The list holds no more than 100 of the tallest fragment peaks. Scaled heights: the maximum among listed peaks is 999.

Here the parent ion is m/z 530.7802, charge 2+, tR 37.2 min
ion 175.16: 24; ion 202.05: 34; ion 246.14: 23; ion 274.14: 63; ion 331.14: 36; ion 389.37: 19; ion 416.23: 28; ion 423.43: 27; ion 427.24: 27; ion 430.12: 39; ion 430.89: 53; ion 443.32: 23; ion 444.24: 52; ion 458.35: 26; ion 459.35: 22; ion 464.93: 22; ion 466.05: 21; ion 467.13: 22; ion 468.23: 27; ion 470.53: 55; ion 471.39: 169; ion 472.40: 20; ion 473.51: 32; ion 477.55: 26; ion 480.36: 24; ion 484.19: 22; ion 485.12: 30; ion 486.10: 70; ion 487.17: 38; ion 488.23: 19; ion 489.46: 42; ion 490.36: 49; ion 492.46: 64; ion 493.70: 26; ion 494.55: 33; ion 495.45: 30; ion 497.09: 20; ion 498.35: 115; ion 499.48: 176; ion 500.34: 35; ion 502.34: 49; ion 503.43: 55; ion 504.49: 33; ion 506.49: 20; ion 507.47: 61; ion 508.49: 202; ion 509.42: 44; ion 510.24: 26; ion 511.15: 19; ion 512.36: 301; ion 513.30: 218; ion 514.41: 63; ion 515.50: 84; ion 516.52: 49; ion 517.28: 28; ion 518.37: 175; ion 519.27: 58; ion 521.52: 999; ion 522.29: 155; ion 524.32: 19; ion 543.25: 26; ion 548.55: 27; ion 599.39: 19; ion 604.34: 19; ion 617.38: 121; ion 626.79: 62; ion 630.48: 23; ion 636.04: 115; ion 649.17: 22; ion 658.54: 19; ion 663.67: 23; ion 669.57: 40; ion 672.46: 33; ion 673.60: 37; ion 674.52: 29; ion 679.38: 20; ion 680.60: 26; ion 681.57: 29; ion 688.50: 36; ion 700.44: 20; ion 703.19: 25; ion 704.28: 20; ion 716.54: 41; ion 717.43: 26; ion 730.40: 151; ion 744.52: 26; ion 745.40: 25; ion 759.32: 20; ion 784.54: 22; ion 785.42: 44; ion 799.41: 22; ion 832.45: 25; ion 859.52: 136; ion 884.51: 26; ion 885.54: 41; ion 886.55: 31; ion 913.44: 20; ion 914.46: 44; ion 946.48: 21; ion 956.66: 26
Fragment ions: y3 at 389.37 | y4 at 518.37 | y5 at 617.38 | y6 at 730.40 | y7 at 859.52 | y8 at 946.48 | b2 at 202.05 | b3 at 331.14 | b4 at 444.24 | b5 at 543.25 | b7 at 785.42 | b8 at 914.46 | y5-H2O at 599.39 | b4-NH3 at 427.24 | precursor-H2O++ at 521.52 | y4 isotope at 519.27
Match: NSELVEIEK, probability 99%
Precursor error: +1.0 ppm
Cleavages seen: 8 of 8
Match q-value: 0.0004
Species: Clostridioides difficile
Neutral mass: 1059.546 Da

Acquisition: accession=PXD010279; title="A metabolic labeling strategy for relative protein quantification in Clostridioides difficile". The material is from Clostridioides difficile 630. Sample conditions: strain: 630Δerm; material: cells; extract: cytosolic protein fraction; medium: brain heart infusion (BHI) complex medium; time: early stationary phase; internal standard: 15N-labelled cells grown on 15N-CDCM. Digestion enzyme: trypsin. Note that the data were acquired on LTQ Orbitrap Velos with CID fragmentation. Fragment tolerance: 0.5 m/z.